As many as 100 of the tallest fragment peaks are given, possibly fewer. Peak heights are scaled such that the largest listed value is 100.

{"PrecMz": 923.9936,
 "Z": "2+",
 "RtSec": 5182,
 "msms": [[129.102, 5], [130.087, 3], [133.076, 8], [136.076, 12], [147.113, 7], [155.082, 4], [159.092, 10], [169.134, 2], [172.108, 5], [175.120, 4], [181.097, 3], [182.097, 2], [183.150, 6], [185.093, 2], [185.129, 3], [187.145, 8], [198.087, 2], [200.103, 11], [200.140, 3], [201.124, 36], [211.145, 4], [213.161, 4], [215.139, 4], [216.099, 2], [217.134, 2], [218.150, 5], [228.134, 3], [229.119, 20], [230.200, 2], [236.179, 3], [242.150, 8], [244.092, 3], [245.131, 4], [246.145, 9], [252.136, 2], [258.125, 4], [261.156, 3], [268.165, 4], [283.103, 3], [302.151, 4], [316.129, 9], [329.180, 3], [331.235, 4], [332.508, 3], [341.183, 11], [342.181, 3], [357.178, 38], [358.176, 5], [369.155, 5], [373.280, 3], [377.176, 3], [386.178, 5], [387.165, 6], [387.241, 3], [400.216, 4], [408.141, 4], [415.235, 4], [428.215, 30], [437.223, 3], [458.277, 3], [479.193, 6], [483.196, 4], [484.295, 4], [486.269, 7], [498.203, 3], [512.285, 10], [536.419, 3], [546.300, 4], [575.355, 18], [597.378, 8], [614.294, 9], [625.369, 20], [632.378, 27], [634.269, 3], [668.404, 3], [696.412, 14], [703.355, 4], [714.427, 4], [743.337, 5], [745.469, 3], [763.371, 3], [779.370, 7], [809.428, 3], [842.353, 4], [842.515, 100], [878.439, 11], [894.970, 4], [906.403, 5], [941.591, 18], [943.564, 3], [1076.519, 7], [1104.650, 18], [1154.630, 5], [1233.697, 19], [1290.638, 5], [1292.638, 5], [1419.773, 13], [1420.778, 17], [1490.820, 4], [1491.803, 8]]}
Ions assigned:
ion	m/z
y1+ +K	147.11
y2+ +A	218.15
y3+ +L	331.24
y5+ +PF	575.36
y6+ +G	632.38
y7+ +L	745.47
y8+ +P	842.52
y9+ +V	941.59
y10+ +Y	1104.65
y11+ +E	1233.70
y12+ +W	1419.77
y13+ +A	1490.82
b2+ +DI	229.12
b3+ +Q	357.18
b4+ +A	428.22
b5+ +W	614.29
b6+ +E	743.34
b7+ +Y	906.40
y1-H2O+	129.10
y1-NH3+	130.09
y2-H2O+	200.14
a2+	201.12
a3+	329.18
int(GP)	155.08
int(QA-CO)	172.11
int(PL-CO)	183.15
int(LA)	185.13
int(QA)	200.10
int(PL)	211.15
int(PF-CO)	217.13
int(IQ)	242.15
int(PF)	245.13
int(AW)	258.13
int(PLG)	268.17
int(GPF)	302.15
int(WE)	316.13
int(AWE-H2O)	369.16
int(AWE)	387.17
int(LGPF)	415.24
int(WEY)	479.19
int(PLGPF)	512.29
int(PLGPFL)	625.37
Imm-Y	136.08
Imm-W	159.09
y12+ M+1	1420.78
Proposed sequence: DIQAWEYVPLGPFLAK
Match confidence: very high, 99%
Calculated monoisotopic mass: 1845.9665 Da; Precursor mass error: +3.3 ppm; Explained intensity: 69%; Bonds covered: 13 of 15; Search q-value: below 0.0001; Residues the ladder does not order: D1-I2, P12-F13

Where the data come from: Proteins were subjected to digestion with trypsin. Fragmented using HCD.